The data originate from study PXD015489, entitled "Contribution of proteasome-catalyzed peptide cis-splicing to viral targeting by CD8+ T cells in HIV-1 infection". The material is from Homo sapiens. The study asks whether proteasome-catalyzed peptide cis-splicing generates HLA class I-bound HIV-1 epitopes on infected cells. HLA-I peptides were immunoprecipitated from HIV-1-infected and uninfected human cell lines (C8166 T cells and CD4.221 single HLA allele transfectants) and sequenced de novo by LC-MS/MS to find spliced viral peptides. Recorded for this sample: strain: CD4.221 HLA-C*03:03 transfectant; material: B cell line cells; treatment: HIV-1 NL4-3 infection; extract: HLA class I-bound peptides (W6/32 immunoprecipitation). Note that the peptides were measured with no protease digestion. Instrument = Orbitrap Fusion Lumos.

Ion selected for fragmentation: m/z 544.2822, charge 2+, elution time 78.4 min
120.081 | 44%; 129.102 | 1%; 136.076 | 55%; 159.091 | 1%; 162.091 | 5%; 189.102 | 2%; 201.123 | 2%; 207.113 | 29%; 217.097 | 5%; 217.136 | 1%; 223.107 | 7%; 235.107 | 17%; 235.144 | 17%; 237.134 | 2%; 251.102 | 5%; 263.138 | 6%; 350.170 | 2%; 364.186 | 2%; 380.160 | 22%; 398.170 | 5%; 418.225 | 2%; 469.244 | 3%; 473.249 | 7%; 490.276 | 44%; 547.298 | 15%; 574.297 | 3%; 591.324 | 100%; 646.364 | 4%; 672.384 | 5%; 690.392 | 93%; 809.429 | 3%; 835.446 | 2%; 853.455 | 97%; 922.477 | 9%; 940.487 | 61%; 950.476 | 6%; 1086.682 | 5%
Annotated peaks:
- y_4, 490.276
- y_5, 591.324
- y_6, 690.392
- y_7, 853.455
- y_8, 940.487
- b_2, 235.107
- b_3, 398.170
- b_8, 922.477
- y_4-NH3, 473.249
- y_5-NH3, 574.297
- y_6-H2O, 672.384
- y_7-H2O, 835.446
- y_7-H2O²⁺, 418.225
- b_2-H2O, 217.097
- b_3-H2O, 380.160
- a_2, 207.113
- int. VT, 201.123
- int. SY-CO, 223.107
- int. YV-CO, 235.144
- int. SY, 251.102
- int. YV, 263.138
- int. SYV, 350.170
- int. YVT, 364.186
- imm F, 120.081
- imm Y, 136.076
Plausible peptides: {"FSYVTPRAF": 0.99}
Chemical formula: C53H74N12O13 | Precursor error: +0.0 ppm | Explained intensity: 93% | Bond coverage: 6 of 8 | Species: Homo sapiens | Observed mass: 1086.550 Da | Order not fixed by the main ion series: P6-A8